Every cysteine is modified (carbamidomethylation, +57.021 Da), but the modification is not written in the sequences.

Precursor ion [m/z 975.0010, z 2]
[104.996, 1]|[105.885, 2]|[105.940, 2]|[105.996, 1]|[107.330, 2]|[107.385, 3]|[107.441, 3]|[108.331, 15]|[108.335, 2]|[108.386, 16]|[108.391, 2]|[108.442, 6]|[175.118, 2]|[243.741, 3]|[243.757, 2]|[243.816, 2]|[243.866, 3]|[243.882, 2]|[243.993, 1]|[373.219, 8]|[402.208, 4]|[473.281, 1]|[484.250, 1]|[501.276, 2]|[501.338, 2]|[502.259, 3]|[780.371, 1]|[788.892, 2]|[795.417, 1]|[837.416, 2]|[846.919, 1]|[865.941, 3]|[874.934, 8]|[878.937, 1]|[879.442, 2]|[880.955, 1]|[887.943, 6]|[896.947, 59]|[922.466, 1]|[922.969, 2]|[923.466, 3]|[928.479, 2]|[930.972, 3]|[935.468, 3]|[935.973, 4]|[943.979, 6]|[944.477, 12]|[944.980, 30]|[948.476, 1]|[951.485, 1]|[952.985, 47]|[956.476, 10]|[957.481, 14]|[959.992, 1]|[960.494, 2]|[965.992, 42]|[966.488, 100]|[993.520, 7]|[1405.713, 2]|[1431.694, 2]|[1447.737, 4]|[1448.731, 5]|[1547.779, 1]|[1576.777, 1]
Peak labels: 175.118 (y1); 373.219 (y3); 402.208 (b4); 473.281 (a5); 484.250 (b5-NH3); 501.276 (b5); 502.259 (y4); 780.371 (b14-NH3++); 788.892 (b14++); 795.417 (y6); 837.416 (b15++); 878.937 (b16-H2O++); 879.442 (y7-NH3); 880.955 (y15++); 887.943 (b16++); 922.466 (y16-H2O++); 922.969 (y16-NH3++); 923.466 (y16-NH3++ M+1); 928.479 (a9); 956.476 (b9); 965.992 (precursor-H2O++); 966.488 (precursor-NH3++); 993.520 (y8); 1431.694 (y12-NH3); 1447.737 (b13); 1448.731 (y12); 1547.779 (y13); 1576.777 (b14)
Plausible peptides:
* STGRVPTQEPTHREPTR | 99%
Modified residues: none
Calculated monoisotopic mass: 1947.9875 Da
Mass error: -0.0 ppm
Explained intensity: 45%
Bonds covered: 9 of 16
Source protein: KN motif and ankyrin repeat domain-containing protein 2 (KANK2, Q63ZY3)
Location: 443-459
Measured neutral mass: 1947.987 Da
Order not fixed by the main ion series: S1-T2, G3-R4, P6-E9, P10-T11, H12-R13

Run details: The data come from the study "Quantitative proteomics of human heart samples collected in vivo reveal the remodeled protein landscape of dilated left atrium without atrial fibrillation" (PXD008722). The sample was sourced from Homo sapiens. Experimental condition: material: right atrium biopsy; clinical group: mitral valve regurgitation; fraction: 3. Proteolysis: trypsin. Fragmentation: HCD; instrument: Q Exactive.